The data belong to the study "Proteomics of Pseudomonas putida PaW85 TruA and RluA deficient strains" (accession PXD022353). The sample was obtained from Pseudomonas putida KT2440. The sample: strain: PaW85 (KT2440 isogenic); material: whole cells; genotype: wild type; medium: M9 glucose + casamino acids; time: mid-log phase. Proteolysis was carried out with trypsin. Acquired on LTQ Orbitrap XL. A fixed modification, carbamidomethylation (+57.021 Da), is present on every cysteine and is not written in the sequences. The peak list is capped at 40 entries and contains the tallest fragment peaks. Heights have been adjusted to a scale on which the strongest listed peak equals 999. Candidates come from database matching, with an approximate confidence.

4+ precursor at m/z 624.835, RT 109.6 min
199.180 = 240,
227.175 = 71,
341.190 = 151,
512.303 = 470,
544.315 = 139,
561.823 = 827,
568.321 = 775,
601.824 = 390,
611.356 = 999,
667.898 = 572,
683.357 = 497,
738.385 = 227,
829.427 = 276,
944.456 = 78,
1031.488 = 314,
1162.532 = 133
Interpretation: VKGQARPGTQVVIMSN(deam)GGFGGLHGK (90%)
PTMs: deamidation on N16
Cleavages seen: 8 of 24
Protein match: UDP-N-acetylmuramate--L-alanyl-gamma-D-glutamyl-meso-2,6-diaminoheptandioate ligase (mpl, Q88QE7)
Location: 419-443
Interpreted peaks: 341.190 is y3+ | 561.823 is b11++ | 568.321 is y6+ | 611.356 is b12++ | 667.898 is b13++ | 829.427 is y9+ | 944.456 is y10+ | 1031.488 is y11+ | 1162.532 is y12+